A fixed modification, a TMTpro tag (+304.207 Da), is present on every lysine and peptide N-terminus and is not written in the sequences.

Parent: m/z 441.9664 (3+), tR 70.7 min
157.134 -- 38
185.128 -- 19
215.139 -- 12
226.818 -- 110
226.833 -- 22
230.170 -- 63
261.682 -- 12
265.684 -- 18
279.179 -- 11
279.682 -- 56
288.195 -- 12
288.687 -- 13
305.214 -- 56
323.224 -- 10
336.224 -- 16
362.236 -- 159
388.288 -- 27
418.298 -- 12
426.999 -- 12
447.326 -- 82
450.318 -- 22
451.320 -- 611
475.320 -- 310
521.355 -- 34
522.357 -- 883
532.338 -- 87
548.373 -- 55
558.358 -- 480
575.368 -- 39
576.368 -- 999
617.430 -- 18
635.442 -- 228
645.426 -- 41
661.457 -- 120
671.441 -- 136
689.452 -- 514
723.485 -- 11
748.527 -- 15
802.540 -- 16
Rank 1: GITILAK
Confidence: moderate, 75%
Lower-ranked matches: GLTLLAK [very low, 25%]
Mass alone cannot separate the I and L versions.
Matched peaks (first sequence): 157.134: internal-LA-CO, 185.128: internal-LA, 215.139: internal-IT, 261.682: y2(2+), 305.214: cleaved tag, 362.236: b1, 447.326: a2, 451.320: y1, 475.320: b2, 522.357: y2, 548.373: a3, 558.358: b3-H2O, 576.368: b3, 617.430: y3-H2O, 635.442: y3, 661.457: a4, 671.441: b4-H2O, 689.452: b4, 748.527: y4, 802.540: b5

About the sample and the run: Proteins were proteolysed with trypsin. Data acquired on Orbitrap Fusion Lumos.